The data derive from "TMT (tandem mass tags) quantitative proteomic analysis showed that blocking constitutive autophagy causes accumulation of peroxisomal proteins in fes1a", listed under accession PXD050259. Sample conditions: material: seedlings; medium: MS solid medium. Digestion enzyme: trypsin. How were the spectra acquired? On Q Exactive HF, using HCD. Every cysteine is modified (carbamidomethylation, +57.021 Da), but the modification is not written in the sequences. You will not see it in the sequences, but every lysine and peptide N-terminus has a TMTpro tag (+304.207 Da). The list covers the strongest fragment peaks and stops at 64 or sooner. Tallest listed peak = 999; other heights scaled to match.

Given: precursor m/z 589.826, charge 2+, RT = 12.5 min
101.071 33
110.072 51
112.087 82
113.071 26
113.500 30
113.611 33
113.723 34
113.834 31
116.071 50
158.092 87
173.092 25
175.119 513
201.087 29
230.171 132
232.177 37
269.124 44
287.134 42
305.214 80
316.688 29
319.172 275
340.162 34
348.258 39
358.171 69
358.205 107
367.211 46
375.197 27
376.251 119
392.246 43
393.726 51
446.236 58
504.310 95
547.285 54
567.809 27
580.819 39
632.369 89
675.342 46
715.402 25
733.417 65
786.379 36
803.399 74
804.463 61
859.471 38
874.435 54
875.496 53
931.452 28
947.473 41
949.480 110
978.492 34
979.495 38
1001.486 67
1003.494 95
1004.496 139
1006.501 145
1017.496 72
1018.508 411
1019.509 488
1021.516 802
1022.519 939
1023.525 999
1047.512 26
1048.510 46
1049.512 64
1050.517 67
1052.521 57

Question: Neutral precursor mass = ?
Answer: Using (m/z − 1.00728) × 2, the mass is 1177.637 Da.

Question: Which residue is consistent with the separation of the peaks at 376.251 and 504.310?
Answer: They sit 128.059 apart, and that matches glutamine (Q) (residue mass 128.059).

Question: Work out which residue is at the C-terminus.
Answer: Residue: arginine (R).

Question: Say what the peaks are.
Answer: 175.119 y1, 375.197 y3, 446.236 y4, 547.285 y5, 675.342 y6, 803.399 y7, 376.251 b1, 504.310 b2, 632.369 b3, 733.417 b4, 875.496 b6, 158.092 y1-17, 287.134 y2-17, 358.171 y3-17, 786.379 y7-17, 715.402 b4-18, 348.258 a1, 580.819 precursor-18^2+, 101.071 Imm-Q, 112.087 Imm-R-17, 305.214 intact tag

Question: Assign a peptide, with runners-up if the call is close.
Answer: AQQTAAER
Match confidence: secure

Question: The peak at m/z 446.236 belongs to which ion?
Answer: The identity of the m/z 446.236 peak is y4: the last 4 residues (AAER), charge 1+.

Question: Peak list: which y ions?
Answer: y1, y3, y4, y5, y6 and y7.

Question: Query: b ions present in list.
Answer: b1, b2, b3, b4 and b6.

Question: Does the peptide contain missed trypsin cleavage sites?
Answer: Zero missed sites.